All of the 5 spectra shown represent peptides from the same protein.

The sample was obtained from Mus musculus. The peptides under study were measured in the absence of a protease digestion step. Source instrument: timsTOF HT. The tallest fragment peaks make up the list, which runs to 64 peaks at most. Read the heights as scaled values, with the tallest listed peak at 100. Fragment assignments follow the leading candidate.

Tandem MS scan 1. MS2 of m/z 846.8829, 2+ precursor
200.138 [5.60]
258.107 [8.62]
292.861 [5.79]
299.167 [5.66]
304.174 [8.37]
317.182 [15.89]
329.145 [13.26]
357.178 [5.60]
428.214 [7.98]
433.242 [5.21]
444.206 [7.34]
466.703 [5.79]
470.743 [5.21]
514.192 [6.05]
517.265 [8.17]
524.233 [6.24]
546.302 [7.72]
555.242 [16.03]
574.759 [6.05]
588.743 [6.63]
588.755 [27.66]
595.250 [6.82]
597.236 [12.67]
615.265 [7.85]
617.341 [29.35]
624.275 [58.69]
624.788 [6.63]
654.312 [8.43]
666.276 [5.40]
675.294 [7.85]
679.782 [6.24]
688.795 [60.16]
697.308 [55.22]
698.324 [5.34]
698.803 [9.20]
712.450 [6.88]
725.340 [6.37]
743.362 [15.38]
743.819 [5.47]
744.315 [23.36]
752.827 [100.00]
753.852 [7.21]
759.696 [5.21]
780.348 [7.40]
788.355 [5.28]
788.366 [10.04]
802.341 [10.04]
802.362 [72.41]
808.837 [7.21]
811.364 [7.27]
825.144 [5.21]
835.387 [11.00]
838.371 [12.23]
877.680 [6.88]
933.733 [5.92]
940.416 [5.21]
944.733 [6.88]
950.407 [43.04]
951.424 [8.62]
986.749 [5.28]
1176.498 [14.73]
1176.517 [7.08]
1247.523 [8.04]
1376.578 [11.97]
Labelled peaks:
317.182  y3
517.265  y5
743.362  y7
304.174  b2
546.302  b4
617.341  b5
835.387  b7
950.407  b8
524.233  b9²⁺
1176.498  b10
588.755  b10²⁺
1247.523  b11
624.275  b11²⁺
1376.578  b12
688.795  b12²⁺
752.827  b13²⁺
802.362  b14²⁺
428.214  y4-H2O
725.340  y7-H2O
466.703  b8-H2O²⁺
615.265  b11-H2O²⁺
679.782  b12-H2O²⁺
743.819  b13-H2O²⁺
744.315  b13-NH3²⁺
838.371  precursor-NH3²⁺
329.145  internal AEQ
357.178  internal EQV
555.242  internal PEAEQ
654.312  internal PEAEQV
Assignment: FRELACDDPEAEQVA
How sure: secure

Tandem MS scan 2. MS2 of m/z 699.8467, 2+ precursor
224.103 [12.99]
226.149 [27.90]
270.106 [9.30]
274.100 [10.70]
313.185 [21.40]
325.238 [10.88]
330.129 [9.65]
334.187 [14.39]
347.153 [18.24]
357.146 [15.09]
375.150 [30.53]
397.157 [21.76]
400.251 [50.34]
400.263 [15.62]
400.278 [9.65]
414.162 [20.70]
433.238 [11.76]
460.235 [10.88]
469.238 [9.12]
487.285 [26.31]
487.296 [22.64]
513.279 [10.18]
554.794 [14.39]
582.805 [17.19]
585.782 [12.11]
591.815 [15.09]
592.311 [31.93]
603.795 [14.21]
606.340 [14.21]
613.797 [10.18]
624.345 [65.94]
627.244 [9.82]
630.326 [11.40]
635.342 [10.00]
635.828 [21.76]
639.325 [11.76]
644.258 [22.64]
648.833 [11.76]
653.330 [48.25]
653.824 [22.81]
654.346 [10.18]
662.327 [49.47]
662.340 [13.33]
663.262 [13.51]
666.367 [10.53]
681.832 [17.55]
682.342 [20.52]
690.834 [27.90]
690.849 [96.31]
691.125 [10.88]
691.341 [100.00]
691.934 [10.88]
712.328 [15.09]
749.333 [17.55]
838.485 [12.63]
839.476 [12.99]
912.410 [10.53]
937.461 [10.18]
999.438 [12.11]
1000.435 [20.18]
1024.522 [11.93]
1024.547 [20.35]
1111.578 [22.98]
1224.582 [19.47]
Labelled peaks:
400.251  y4
487.285  y5
624.345  y6
838.485  y8
1024.547  y10
1111.578  y11
591.815  y12²⁺
375.150  b4
912.410  b9
999.438  b10
1224.582  b12
662.327  b13²⁺
606.340  y6-H2O
582.805  y12-H2O²⁺
270.106  b3-H2O
357.146  b4-H2O
414.162  b5-H2O
644.258  b7-H2O
603.795  b12-H2O²⁺
653.330  b13-H2O²⁺
653.824  b13-NH3²⁺
347.153  a4
690.834  precursor-H2O²⁺
691.341  precursor-NH3²⁺
313.185  internal SPK
Assignment: ESASGETLHSPKVG
How sure: secure

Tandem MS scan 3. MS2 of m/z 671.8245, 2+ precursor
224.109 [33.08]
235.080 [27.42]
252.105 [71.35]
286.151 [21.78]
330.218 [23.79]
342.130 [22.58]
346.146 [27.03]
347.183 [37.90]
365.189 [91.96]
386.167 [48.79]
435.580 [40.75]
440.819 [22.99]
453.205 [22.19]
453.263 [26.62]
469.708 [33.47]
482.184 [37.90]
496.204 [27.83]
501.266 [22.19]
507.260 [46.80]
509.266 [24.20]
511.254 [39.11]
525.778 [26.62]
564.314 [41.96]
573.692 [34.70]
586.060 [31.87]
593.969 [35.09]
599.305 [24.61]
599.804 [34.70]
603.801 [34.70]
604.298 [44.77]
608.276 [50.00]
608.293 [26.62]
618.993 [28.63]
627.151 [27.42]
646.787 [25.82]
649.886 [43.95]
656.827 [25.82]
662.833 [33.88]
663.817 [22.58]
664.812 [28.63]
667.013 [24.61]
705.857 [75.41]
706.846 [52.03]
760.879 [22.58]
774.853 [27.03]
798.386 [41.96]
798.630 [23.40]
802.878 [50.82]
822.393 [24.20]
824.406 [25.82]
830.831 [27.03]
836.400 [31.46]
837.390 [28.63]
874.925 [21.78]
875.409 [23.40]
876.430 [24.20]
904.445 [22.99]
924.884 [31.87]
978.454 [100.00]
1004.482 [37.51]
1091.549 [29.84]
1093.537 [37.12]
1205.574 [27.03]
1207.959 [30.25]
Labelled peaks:
507.260  y5
978.454  y10
1091.549  y11
1205.574  y12
252.105  b2
365.189  b3
608.276  b6
836.400  b8
1093.537  b11
235.080  b2-NH3
347.183  b3-H2O
453.205  b9-H2O²⁺
1004.482  b10-H2O
Assignment: HNLGGEEVSVACK
How sure: secure

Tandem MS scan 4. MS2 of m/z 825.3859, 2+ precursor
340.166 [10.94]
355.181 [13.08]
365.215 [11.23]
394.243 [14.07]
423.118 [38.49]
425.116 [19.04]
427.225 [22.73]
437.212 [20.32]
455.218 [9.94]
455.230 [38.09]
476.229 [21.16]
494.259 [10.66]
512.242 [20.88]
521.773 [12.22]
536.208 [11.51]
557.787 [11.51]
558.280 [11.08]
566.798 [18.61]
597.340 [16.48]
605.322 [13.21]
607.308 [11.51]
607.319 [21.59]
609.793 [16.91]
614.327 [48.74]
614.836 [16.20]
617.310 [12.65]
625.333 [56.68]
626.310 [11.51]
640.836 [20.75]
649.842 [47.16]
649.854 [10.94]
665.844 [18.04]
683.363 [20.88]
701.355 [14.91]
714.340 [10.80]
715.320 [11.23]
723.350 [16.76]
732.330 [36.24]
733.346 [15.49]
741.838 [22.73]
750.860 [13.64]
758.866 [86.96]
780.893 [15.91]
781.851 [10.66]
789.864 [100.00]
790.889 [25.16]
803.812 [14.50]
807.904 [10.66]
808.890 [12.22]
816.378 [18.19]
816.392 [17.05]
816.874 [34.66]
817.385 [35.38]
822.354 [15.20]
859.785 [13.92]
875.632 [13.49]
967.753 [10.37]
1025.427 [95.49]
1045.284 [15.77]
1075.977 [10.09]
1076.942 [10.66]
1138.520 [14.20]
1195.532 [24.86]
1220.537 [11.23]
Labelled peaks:
423.118  y4
536.208  y5
1025.427  y9
1138.520  y10
1195.532  y11
789.864  y15²⁺
455.230  b5
512.242  b6
625.333  b7
557.787  b11²⁺
614.327  b12²⁺
649.842  b13²⁺
701.355  b14²⁺
758.866  b15²⁺
732.330  y14-H2O²⁺
437.212  b5-H2O
607.319  b7-H2O
605.322  b12-H2O²⁺
640.836  b13-H2O²⁺
597.340  a7
816.378  precursor-H2O²⁺
816.874  precursor-NH3²⁺
Assignment: APQGTGLGFRELACDD
How sure: secure

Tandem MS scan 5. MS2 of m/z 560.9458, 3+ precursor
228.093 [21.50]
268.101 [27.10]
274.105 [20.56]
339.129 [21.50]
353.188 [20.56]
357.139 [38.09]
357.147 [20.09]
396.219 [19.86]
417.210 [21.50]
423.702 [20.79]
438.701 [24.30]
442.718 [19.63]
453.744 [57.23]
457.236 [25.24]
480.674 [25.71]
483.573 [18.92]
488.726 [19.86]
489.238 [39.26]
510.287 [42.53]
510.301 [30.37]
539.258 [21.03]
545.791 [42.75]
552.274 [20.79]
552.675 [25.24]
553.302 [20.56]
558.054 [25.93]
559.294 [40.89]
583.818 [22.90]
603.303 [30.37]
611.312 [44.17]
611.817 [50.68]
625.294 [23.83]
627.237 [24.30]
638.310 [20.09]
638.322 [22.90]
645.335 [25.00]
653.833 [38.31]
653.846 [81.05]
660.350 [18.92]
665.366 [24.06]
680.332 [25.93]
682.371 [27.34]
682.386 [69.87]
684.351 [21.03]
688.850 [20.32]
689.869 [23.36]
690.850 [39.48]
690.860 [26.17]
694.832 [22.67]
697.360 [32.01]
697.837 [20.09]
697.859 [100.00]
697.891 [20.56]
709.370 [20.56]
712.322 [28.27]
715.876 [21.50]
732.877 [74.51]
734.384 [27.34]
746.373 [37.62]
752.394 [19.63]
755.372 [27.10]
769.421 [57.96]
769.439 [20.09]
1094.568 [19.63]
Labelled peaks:
457.236  y5
682.386  y7
769.421  y8
453.744  y9²⁺
510.287  y10²⁺
653.846  y13²⁺
697.360  y14²⁺
732.877  y15²⁺
690.850  b14²⁺
665.366  y7-NH3
752.394  y8-NH3
645.335  y13-NH3²⁺
688.850  y14-NH3²⁺
357.139  b4-H2O
274.105  internal SGE
510.301  internal PKVGQ
Assignment: ESASGETLHSPKVGQPG
How sure: secure

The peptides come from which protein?
Alpha-2-HS-glycoprotein (Ahsg, P29699).

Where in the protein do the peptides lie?
APQGTGLGFRELACDD (19-34), FRELACDDPEAEQVA (27-41), HNLGGEEVSVACK (236-248), ESASGETLHSPKVG (311-324), ESASGETLHSPKVGQPG (311-327).

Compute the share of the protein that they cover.
The coverage comes to 53 of 345 residues, or 15%.